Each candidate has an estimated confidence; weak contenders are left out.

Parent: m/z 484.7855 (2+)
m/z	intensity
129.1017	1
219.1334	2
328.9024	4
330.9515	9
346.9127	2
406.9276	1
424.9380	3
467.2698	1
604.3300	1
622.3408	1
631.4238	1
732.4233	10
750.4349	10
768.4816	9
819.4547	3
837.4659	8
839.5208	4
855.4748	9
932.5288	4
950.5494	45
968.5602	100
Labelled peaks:
968.5602  precursor
732.4233  b(6)-H2O
750.4349  b(6)
768.4816  y(6)
837.4659  b(7)
839.5208  y(7)
819.4547  b(7)-H2O
219.1334  y(2)
622.3408  b(5)
604.3300  b(5)-H2O
631.4238  y(5)
Candidates: {"EAHRKKSL": "very strong, 99%"}
PTMs: none; Calculated mass: 967.5563 Da; Precursor mass error: +0.1 ppm; Intensity explained: 65%; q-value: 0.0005; Protein match: Suppressor of SWI4 1 homolog (PPAN, Q9NQ55)

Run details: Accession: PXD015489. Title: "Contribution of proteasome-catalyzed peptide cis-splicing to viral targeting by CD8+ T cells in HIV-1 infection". Source species: Homo sapiens. Sample details: strain: C8166; material: T cell line cells; treatment: uninfected; extract: HLA class I-bound peptides (W6/32 immunoprecipitation). Prep note: protease digestion skipped. Which instrument? Orbitrap Fusion Lumos.